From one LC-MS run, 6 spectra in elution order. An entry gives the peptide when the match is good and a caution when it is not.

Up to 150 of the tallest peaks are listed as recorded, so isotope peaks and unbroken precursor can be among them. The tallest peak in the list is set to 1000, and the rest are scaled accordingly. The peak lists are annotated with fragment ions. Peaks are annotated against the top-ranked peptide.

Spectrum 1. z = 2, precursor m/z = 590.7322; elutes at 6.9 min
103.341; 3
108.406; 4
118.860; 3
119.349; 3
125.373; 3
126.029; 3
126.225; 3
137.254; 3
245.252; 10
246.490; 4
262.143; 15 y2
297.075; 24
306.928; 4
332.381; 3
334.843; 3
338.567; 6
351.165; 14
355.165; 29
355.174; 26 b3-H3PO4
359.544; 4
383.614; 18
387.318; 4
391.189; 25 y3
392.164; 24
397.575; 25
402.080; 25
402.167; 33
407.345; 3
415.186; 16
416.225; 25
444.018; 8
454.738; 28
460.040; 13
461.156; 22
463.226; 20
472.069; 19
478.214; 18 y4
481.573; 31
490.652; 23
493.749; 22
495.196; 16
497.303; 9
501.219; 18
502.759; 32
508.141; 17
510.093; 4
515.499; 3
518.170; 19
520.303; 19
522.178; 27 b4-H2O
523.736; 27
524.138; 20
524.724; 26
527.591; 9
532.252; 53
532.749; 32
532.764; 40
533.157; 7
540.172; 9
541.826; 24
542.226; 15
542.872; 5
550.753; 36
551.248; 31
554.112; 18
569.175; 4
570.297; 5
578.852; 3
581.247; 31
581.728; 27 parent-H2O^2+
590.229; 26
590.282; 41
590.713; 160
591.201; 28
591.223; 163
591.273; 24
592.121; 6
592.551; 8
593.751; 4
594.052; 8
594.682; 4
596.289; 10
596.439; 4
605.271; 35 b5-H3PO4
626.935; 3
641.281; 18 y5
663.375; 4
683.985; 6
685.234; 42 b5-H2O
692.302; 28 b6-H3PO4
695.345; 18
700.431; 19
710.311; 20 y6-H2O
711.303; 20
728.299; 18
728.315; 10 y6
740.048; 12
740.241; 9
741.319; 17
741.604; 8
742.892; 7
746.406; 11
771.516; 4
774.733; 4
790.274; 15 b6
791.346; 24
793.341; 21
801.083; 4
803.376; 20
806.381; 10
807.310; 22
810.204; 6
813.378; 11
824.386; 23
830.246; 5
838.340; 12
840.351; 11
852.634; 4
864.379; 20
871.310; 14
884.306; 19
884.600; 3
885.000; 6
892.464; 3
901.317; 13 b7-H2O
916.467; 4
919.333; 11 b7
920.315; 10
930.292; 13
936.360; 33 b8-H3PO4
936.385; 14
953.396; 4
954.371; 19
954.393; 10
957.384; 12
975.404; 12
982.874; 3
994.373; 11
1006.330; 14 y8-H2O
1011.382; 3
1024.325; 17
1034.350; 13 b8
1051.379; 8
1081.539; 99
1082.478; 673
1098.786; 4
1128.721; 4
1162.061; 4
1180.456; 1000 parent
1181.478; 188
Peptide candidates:
1. RS[Phospho]ESYSEDK - 0.85
Theoretical neutral mass: 1179.4445 Da
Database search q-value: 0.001
Order not shown by the fragments: R1-E3

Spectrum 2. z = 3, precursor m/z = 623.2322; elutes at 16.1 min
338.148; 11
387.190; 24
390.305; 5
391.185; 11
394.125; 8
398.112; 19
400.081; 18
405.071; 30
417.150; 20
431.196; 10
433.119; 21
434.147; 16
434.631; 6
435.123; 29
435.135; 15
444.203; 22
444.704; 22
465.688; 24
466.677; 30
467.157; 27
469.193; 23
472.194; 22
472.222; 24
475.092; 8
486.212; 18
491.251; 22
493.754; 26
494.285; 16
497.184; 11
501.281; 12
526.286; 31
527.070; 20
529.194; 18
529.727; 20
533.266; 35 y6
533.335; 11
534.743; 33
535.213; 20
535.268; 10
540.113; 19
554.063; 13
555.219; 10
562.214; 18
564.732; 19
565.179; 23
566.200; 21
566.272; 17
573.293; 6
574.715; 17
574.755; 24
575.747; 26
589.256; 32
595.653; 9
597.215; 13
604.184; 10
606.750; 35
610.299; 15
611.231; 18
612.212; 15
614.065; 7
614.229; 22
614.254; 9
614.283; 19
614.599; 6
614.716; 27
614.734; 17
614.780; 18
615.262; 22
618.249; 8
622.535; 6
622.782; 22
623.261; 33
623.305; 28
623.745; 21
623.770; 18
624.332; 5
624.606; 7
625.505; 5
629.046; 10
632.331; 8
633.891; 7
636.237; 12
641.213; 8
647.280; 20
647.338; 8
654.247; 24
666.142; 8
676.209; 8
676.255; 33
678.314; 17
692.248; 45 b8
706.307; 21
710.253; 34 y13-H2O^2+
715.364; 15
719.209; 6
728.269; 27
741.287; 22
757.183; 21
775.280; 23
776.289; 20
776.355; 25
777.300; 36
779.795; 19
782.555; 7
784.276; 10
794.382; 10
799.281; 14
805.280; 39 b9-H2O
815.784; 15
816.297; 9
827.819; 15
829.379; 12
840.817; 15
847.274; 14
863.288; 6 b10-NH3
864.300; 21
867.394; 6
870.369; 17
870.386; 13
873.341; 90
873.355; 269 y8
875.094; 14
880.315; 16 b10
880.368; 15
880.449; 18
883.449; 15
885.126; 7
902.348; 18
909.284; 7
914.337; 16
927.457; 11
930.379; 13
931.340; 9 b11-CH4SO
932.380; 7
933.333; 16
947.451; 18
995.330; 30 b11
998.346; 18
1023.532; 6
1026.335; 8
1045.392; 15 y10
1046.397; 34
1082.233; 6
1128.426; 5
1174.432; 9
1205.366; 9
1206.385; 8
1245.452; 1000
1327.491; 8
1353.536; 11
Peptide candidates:
1. MGGGGAM[Oxidation]NMGDPY[Phospho]GSGGQK - 0.40
2. M[Oxidation]GGGGAMNMGDPY[Phospho]GSGGQK - 0.25
3. MGGGGAMNM[Oxidation]GDPY[Phospho]GSGGQK - 0.15
Same sequence; the site is what is uncertain.

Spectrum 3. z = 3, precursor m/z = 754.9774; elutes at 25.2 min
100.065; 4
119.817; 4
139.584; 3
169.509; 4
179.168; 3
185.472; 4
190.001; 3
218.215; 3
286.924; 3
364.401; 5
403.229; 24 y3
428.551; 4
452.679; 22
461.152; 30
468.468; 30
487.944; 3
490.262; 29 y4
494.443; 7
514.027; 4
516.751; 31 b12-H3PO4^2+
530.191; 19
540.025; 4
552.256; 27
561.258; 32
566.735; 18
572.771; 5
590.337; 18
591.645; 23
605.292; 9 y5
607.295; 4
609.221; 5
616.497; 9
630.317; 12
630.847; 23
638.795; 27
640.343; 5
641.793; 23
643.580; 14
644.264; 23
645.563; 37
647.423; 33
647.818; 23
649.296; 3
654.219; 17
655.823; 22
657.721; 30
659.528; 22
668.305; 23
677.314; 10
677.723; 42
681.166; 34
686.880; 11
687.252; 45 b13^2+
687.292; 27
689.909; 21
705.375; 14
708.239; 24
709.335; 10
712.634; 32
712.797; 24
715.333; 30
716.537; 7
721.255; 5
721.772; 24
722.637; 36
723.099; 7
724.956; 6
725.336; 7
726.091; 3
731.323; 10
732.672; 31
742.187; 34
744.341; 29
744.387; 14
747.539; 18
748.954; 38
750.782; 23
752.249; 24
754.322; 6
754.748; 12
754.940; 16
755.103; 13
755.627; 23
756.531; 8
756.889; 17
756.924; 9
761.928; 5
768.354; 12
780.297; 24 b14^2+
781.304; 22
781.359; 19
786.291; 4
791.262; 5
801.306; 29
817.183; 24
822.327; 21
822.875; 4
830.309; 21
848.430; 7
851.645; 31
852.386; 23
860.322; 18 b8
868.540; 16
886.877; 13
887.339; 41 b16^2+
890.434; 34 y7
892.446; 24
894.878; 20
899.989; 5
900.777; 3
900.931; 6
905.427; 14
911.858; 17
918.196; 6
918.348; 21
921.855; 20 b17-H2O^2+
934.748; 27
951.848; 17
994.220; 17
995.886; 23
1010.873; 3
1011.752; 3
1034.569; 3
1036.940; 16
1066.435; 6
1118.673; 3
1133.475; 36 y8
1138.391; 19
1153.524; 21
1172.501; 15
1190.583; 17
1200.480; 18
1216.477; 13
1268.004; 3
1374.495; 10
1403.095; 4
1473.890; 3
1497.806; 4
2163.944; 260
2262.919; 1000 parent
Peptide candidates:
1. HKEPGS[Phospho]GSGGGVY[Phospho]WVDSQQK - 0.50
2. HKEPGSGS[Phospho]GGGVY[Phospho]WVDSQQK - 0.35
Same sequence; the site is what is uncertain.

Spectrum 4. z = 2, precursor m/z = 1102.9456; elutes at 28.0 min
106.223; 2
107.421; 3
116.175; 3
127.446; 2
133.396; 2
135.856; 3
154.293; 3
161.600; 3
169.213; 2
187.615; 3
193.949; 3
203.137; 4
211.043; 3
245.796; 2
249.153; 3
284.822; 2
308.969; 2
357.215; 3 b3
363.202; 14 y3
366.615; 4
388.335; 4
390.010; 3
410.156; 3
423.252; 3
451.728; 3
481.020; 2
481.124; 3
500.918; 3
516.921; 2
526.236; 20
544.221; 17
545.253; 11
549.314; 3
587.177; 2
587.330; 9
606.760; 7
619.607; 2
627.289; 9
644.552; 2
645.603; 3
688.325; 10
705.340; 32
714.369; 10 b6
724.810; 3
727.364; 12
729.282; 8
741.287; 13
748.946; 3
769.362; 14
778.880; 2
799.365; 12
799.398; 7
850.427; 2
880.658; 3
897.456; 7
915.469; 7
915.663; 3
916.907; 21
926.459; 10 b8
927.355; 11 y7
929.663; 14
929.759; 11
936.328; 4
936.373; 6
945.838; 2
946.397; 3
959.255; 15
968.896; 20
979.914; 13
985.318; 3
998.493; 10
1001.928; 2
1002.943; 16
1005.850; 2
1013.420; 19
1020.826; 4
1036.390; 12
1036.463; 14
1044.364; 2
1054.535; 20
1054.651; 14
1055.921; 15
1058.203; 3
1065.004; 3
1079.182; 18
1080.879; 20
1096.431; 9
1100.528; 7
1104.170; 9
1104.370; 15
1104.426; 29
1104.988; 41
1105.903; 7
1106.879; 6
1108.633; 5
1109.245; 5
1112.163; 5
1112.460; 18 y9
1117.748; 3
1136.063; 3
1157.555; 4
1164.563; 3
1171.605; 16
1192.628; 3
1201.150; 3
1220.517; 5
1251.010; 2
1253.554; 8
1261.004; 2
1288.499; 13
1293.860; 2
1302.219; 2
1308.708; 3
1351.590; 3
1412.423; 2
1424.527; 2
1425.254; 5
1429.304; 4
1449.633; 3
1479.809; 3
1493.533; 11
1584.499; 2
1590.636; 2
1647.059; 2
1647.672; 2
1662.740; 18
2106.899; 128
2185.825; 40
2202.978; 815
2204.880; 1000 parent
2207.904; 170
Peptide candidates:
1. KLDVEEPDS[Phospho]ANSSFY[Phospho]STR - 0.35
2. KLDVEEPDS[Phospho]ANSS[Phospho]FYSTR - 0.10
3. KLDVEEPDS[Phospho]ANS[Phospho]SFYSTR - 0.10
Same sequence; the site is what is uncertain.

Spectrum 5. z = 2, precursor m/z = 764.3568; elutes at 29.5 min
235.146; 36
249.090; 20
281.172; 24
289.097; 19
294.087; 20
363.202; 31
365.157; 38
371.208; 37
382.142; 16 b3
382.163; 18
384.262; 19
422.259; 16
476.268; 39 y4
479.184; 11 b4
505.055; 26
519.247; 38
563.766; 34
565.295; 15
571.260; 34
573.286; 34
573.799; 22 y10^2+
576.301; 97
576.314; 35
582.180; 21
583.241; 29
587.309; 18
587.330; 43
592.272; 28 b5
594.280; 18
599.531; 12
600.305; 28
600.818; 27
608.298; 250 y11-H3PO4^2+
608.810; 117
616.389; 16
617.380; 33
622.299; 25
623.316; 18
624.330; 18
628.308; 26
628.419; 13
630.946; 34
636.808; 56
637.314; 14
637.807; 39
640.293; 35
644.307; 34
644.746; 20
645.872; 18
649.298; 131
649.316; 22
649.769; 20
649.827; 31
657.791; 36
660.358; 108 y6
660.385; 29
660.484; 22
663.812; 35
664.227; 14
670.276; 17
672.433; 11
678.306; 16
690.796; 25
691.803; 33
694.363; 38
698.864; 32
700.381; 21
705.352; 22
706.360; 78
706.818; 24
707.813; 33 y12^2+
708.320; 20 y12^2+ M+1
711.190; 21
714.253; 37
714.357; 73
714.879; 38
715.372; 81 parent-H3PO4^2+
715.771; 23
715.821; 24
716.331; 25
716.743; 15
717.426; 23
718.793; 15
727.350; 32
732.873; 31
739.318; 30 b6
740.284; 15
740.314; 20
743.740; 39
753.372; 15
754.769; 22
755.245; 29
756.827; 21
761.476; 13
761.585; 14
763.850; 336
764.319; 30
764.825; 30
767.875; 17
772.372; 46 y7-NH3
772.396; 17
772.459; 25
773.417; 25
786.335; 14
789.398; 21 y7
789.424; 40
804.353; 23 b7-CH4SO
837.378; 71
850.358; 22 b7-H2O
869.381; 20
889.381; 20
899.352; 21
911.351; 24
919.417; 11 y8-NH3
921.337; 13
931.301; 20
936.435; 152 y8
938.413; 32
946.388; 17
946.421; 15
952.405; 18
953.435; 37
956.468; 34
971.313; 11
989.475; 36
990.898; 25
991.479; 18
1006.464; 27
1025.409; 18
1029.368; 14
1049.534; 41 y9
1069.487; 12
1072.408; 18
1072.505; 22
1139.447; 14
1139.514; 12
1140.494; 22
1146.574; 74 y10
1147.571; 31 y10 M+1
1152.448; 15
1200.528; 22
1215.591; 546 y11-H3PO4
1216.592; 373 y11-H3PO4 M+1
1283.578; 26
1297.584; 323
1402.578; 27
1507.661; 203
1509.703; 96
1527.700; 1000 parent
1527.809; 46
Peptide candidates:
1. ITS[Phospho]PLM[Oxidation]EPSSIEK - 0.98
Theoretical neutral mass: 1526.6939 Da
Order not shown by the fragments: T2-S3, P8-S9, S10-K13

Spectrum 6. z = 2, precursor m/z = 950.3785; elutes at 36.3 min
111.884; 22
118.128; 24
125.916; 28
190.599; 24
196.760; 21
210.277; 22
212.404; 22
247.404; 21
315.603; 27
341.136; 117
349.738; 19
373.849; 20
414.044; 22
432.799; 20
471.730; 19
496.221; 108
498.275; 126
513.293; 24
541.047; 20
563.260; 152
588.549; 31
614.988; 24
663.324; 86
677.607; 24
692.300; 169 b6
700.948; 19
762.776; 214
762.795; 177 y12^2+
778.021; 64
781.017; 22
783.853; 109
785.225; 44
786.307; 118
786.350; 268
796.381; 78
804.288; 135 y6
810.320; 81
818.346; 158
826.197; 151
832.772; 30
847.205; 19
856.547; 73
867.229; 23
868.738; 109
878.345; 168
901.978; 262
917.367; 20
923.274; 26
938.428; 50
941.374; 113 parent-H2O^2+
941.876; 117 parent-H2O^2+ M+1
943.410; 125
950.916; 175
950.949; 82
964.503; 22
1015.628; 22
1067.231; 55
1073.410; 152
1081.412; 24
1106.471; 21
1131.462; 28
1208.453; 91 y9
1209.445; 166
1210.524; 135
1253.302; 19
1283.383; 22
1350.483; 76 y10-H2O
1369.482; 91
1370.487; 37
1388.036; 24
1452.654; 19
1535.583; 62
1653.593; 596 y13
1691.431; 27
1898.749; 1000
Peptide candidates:
1. FVEGVC[Carbamidomethyl]PFC[Carbamidomethyl]GY[Phospho]EEAR - 0.90
Theoretical neutral mass: 1898.7369 Da
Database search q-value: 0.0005
Order not shown by the fragments: F1-V2, G4-C6, P7-C9, G10-R15

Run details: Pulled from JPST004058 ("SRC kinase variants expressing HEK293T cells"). Material from Homo sapiens was analysed. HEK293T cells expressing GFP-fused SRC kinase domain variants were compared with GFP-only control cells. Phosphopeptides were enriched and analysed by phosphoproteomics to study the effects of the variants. Lysate digested with EasyPep Mini kit; phosphopeptides enriched with High-Select TiO2 kit; LC-MS/MS. Conditions of this sample: strain: HEK293T; material: cell lysate; extract: TiO2 phosphopeptide enrichment. For digestion, trypsin was used.